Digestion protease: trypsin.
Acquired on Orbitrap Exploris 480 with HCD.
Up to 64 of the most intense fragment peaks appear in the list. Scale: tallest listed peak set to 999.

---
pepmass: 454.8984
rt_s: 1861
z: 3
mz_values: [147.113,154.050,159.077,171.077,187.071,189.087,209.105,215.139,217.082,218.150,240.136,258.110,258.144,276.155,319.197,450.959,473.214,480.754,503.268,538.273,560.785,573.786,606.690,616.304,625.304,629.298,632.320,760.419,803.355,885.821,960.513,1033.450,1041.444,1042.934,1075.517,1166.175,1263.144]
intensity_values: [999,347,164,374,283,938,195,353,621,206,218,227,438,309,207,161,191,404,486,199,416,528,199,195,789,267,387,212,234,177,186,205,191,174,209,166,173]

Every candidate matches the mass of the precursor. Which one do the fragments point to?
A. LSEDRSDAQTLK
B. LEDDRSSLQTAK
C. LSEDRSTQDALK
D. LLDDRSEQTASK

Candidate B.

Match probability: 0.99
Explained peaks:
m/z 147.11: y1
m/z 215.14: a2
m/z 218.15: y2
m/z 319.20: y3
m/z 503.27: y9^2+
m/z 560.79: y10^2+
m/z 616.30: y11-18^2+
m/z 625.30: y11^2+
m/z 803.36: b7